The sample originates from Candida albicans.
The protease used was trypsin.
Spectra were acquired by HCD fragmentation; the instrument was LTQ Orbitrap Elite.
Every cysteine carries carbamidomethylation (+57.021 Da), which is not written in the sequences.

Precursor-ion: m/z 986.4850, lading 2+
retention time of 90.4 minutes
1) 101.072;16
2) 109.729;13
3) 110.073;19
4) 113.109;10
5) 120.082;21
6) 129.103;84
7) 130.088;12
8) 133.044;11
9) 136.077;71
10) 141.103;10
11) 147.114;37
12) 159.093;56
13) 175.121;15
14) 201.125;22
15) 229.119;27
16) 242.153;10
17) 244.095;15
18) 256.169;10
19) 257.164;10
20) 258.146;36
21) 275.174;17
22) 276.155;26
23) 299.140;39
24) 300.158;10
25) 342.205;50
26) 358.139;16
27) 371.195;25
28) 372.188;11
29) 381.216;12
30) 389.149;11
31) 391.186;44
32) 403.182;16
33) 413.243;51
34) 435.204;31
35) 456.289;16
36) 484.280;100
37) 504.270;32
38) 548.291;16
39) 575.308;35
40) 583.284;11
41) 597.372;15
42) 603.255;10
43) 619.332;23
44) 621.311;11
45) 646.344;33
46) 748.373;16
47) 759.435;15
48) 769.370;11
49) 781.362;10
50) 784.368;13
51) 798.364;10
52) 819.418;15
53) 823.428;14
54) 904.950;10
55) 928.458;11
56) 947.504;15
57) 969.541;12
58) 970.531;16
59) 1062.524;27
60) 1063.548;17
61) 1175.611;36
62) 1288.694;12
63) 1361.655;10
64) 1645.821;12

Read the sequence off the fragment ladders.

At charge 2+, a precursor m/z of 986.4850 gives a neutral mass of 1970.955 Da.

y series (read from the C-terminus; start 19.018, water plus a proton):
y1 147.114: +128.096 = K
y2 275.174: +128.060 = Q
y3 435.204: +160.030 = C(+57.02)
y4 548.291: +113.087 = L/I
y5 619.332: +71.041 = A
y6 748.373: +129.041 = E
y7 819.418: +71.045 = A
y8 947.504: +128.086 = K
y9 1062.524: +115.020 = D
y10 1175.611: +113.087 = L/I
y11 1288.694: +113.083 = L/I
y(n) 1645.821: +357.127 = a gap, left open
Subtract the last y ion from the whole peptide (MH+): 326.14 = maybe Y + Y

Partial sequence: {326.14}{357.127}LLDKAEALCQK. Read L as L or I.

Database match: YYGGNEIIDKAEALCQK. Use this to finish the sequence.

The gap of 326.14 is YY, calculated 326.127.
The gap of 357.127 is GGNE, calculated 357.128.
The peptide's calculated mass is 1970.941 Da.

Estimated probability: 99%
Matched peaks: {"y1+": 147.114, "y2+": 275.174, "y3+": 435.204, "y4+": 548.291, "y5+": 619.332, "y6+": 748.373, "y7+": 819.418, "y8+": 947.504, "y9+": 1062.524, "y10+": 1175.611, "y11+": 1288.694, "y15+": 1645.821, "y15++": 823.428, "y16++": 904.950, "b14++": 769.370, "y1-H2O+": 129.103, "y1-NH3+": 130.088, "y2-H2O+": 257.164, "y2-NH3+": 258.146, "a2+": 299.140, "IID internal": 342.205, "GGNE internal": 358.139, "immonium Q": 101.072, "immonium C(cam)": 133.044, "immonium Y": 136.077}